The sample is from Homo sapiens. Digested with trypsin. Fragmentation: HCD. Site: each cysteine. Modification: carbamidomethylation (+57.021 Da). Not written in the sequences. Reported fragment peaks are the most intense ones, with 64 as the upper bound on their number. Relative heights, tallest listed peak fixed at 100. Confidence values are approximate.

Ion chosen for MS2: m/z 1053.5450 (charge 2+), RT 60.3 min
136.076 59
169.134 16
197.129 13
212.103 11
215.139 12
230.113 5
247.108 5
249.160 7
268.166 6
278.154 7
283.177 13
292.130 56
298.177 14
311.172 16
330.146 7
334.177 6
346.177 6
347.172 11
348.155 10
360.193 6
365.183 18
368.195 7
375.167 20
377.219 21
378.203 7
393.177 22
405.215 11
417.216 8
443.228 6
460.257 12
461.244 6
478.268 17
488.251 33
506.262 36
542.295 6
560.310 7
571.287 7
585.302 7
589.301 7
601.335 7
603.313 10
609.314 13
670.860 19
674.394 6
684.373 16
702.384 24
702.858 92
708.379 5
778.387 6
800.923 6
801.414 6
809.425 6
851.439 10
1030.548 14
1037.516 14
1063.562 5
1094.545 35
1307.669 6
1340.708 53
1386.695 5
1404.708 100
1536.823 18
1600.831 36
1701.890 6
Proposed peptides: {"AGYITPVPGGVGPMTVAM(ox)LMK": "probable, 95%"}
Formula: C94H156N22O26S3; Theoretical neutral mass: 2105.0723 Da; Cleavages seen: 11 of 20; Protein: Bifunctional methylenetetrahydrofolate dehydrogenase/cyclohydrolase, mitochondrial (MTHFD2, P13995); Taxon: Homo sapiens
Explained peaks:
136.076 59 imm(Y)
169.134 16 internal PV-CO
197.129 13 internal PV
212.103 11 internal PGG
215.139 12 internal IT
230.113 5 unknown
247.108 5 unknown
249.160 7 unknown
268.166 6 unknown
278.154 7 y(2)+
283.177 13 unknown
292.130 56 b(3)+
298.177 14 internal TPV
311.172 16 internal VPGG
330.146 7 unknown
334.177 6 internal GYI
346.177 6 unknown
347.172 11 unknown
348.155 10 unknown
360.193 6 internal YIT-H2O
365.183 18 unknown
368.195 7 internal PGGVG
375.167 20 unknown
377.219 21 a(4)+
378.203 7 internal YIT
393.177 22 unknown
405.215 11 b(4)+
417.216 8 unknown
443.228 6 unknown
460.257 12 unknown
461.244 6 unknown
478.268 17 a(5)+
488.251 33 b(5)-H2O+
506.262 36 b(5)+
542.295 6 unknown
560.310 7 unknown
571.287 7 unknown
585.302 7 b(6)-H2O+
589.301 7 unknown
601.335 7 unknown
603.313 10 b(6)+
609.314 13 y(5)+
670.860 19 y(14)-CH4SO++
674.394 6 unknown
684.373 16 b(7)-H2O+
702.384 24 b(7)+
702.858 92 y(14)++
708.379 5 y(6)+
778.387 6 unknown
800.923 6 y(16)++
801.414 6 unknown
809.425 6 y(7)+
851.439 10 y(17)++
1030.548 14 y(10)-CH4SO+
1037.516 14 y(9)+
1063.562 5 unknown
1094.545 35 y(10)+
1307.669 6 unknown
1340.708 53 y(14)-CH4SO+
1386.695 5 y(14)-H2O+
1404.708 100 y(14)+
1536.823 18 y(16)-CH4SO+
1600.831 36 y(16)+
1701.890 6 y(17)+